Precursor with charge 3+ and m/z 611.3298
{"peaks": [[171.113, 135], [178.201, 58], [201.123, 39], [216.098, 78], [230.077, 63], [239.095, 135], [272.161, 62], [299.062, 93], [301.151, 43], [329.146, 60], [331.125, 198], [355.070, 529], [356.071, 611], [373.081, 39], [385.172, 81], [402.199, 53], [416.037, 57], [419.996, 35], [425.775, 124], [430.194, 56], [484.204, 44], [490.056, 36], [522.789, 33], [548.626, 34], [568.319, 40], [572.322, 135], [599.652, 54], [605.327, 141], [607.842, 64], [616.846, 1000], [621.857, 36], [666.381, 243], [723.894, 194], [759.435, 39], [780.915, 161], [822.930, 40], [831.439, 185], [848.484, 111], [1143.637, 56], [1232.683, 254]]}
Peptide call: GLTNDVPSTVSSQKKTVA 90%
Modifications: none; Chemical formula: C77H134N22O29; Mass error: -0.6 ppm; Matched intensity: 59%; Precursor neutral mass: 1830.968 Da
Peak labels: y12^2 at 616.846, y12 at 1232.683, y13^2 at 666.381, internal TND at 331.125, y14^2 at 723.894, y16^2 at 831.439, y15^2 at 780.915, precursor-H2O^3 at 605.327, b2 at 171.113, y8 at 848.484, internal TN at 216.098, y12-H2O^2 at 607.842, internal ND at 230.077, b3 at 272.161, internal NDV at 329.146, internal TNDV at 430.194, internal VSSQ at 402.199, b5-NH3 at 484.204, y11^2 at 568.319, y16-NH3^2 at 822.930, y4-NH3^2 at 201.123

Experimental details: The material is from Physcomitrium patens. Experimental condition: material: gametophore; extract: endogenous peptides. The peptides under study were measured in the absence of a protease digestion step. Spectra from Q Exactive HF, fragmentation method HCD.